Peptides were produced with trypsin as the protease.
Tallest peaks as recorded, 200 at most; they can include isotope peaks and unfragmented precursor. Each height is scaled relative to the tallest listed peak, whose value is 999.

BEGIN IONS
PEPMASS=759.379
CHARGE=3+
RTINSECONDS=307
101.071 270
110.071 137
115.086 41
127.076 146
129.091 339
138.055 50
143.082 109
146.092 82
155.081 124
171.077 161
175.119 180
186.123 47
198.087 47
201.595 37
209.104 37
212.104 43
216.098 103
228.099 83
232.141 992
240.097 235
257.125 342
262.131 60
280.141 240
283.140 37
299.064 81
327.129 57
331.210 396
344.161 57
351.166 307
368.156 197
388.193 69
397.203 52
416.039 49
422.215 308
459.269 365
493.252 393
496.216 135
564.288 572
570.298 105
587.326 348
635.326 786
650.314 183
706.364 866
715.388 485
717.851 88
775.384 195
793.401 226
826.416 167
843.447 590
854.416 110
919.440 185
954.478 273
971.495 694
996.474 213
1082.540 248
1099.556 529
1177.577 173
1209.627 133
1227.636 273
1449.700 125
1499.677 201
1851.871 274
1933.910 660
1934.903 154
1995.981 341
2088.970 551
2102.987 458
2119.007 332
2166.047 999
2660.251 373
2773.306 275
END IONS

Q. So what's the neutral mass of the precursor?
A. 2275.115 Da, obtained as 3 × (m/z − 1.00728).

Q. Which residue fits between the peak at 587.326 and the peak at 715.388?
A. The peaks are 128.062 apart, matching glutamine (Q) with residue mass 128.059.

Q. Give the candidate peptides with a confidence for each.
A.
1. AAHAAAAAASQQQQQQQQQVGR (0.99)

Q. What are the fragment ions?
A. y1 175.119; y2 232.141; y3 331.210; y4 459.269; y5 587.326; y6 715.388; y7 843.447; y8 971.495; y9 1099.556; y10 1227.636; b2 143.082; b3 280.141; b5 422.215; b6 493.252; b7 564.288; b8 635.326; b9 706.364; b10 793.401; b10(2+) 397.203; b13 1177.577; y5-17 570.298; y7-17 826.416; y8-17 954.478; y9-17 1082.540; y17-17(2+) 919.440; b3-18 262.131; b10-18 775.384; b10-18(2+) 388.193; a2 115.086; int SQ-18 198.087; int AH 209.104; int SQ 216.098; int QQ 257.125; Q immonium 101.071; H immonium 110.071

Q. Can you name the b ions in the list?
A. b2, b3, b5, b6, b7, b8, b9, b10 and b13.

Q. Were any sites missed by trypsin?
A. No missed sites.

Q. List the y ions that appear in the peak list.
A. y1, y2, y3, y4, y5, y6, y7, y8, y9 and y10.

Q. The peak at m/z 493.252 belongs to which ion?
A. m/z 493.252 represents b6, namely the first 6 residues (AAHAAA), charge 1+.